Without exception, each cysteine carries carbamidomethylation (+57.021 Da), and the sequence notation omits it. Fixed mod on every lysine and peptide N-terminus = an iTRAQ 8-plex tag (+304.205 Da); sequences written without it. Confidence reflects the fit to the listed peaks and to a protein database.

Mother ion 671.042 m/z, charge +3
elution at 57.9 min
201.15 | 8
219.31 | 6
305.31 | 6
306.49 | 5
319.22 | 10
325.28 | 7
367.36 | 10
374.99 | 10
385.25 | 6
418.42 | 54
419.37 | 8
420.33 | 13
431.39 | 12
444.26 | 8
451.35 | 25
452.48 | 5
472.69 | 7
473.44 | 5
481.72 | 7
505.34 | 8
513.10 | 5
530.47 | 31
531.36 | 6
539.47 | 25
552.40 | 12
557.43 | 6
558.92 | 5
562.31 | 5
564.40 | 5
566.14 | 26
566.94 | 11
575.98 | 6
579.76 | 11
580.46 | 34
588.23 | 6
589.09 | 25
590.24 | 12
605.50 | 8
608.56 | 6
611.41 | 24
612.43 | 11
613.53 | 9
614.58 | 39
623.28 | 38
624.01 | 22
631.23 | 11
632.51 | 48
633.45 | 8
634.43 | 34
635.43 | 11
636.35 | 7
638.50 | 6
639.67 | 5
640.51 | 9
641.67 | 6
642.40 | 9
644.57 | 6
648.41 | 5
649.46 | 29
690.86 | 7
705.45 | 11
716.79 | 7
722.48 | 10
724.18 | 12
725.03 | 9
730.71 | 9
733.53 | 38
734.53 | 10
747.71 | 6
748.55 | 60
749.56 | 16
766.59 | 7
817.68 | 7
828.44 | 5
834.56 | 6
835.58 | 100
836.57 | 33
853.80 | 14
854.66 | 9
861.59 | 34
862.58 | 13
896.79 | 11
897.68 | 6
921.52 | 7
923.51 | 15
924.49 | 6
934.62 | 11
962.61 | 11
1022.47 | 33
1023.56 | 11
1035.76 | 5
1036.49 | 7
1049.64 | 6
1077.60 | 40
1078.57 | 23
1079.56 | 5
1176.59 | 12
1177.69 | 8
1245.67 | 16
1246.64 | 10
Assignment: ISEVQTDVSVD[Dehydrated]TK (likely); alternatively ISEVQTDVSVDT[Dehydrated]K (unlikely)
Localization is not certain.
Explained peaks under the best match: y3(2+) at 325.28, y4(2+) at 374.99, b1 at 418.42, b1+i at 419.37, y1 at 451.35, y1+i at 452.48, b2 at 505.34, b7-H2O(2+) at 530.47, b7(2+) at 539.47, y2 at 552.40, y8(2+) at 575.98, b8(2+) at 589.09, b9(2+) at 632.51, b3 at 634.43, b3+i at 635.43, y3 at 649.46, b11(2+) at 730.71, b4 at 733.53, b4+i at 734.53, y4 at 748.55, y4+i at 749.56, y5 at 835.58, y5+i at 836.57, b5 at 861.59, b5+i at 862.58, y6 at 934.62, b6 at 962.61, y7 at 1049.64, b7 at 1077.60, b7+i at 1078.57, b8 at 1176.59, b8+i at 1177.69

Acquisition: The sample was prepared from Rattus rattus. Protease used: trypsin. Mass spectrometer: LTQ Orbitrap Velos. Fragmentation method: CID. MS2 resolution: low (0.5 m/z tolerance).